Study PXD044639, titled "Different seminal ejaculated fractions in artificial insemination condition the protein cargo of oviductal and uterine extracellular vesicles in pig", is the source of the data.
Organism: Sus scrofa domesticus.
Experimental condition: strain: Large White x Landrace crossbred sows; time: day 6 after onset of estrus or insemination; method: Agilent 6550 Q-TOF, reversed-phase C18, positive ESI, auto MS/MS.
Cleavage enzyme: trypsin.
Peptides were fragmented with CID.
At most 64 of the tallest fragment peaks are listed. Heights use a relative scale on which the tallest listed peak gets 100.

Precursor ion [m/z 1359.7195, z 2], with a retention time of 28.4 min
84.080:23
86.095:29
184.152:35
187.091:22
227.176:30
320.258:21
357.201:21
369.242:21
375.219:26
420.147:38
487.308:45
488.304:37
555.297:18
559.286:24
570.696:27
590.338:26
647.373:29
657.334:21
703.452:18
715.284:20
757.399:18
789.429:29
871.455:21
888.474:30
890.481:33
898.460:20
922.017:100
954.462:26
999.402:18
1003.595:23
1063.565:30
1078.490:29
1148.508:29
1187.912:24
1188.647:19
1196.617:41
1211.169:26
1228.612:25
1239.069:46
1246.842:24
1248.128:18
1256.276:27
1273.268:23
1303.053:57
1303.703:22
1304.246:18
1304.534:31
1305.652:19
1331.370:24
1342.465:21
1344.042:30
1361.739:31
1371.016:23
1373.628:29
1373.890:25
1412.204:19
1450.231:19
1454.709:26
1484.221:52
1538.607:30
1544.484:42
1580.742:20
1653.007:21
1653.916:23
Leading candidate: ILGLDYNVINEINEDSTLLTILDK, highly likely, 90%
Modifications: none; Chemical formula: C121H200N28O42; Calculated mass: 2717.4375 Da; Explained intensity: 14%; Backbone bonds with an ion: 6 of 23; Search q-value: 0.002; Residues whose order the peaks leave open: G3-V8, I9-I12, N13-D15, S16-T20, L22-K24
What each peak is:
- 84.08: imm. K-17
- 86.10: imm. L/I
- 227.18: b2
- 375.22: y3
- 488.30: y4
- 871.46: b8-17
- 888.47: b8
- 1003.60: y9
- 1361.74: y12